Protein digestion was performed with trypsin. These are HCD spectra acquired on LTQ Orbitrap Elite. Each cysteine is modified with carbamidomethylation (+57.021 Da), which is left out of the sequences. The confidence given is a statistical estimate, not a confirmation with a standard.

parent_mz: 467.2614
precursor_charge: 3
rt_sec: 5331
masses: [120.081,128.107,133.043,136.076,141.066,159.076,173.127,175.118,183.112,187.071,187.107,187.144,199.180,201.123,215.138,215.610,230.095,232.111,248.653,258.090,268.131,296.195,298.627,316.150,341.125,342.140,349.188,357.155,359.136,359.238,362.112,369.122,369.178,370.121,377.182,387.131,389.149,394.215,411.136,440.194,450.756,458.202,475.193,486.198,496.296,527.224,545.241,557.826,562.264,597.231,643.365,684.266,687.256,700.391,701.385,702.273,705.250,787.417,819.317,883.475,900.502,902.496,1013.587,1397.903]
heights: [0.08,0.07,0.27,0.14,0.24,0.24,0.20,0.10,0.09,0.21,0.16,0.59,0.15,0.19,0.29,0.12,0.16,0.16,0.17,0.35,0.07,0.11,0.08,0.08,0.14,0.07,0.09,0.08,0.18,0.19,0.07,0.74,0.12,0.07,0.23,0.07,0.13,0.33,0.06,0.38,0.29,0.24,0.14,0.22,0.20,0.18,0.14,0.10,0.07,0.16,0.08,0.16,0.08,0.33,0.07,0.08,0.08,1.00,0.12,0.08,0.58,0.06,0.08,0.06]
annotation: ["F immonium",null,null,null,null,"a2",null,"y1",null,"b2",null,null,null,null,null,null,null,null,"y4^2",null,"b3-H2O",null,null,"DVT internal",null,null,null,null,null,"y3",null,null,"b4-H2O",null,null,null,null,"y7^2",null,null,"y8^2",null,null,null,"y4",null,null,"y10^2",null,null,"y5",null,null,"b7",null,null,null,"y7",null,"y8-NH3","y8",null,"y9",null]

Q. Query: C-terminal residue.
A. The residue is arginine (R).

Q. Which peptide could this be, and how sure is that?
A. ADVTLLSGFHALR [almost certain, 99%]

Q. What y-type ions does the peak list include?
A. y1, y3, y4, y5, y7, y8, y9 and y10.

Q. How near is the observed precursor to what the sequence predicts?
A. We calculate m/z 467.2613, so the error is +0.3 ppm.

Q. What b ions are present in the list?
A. b2 and b7.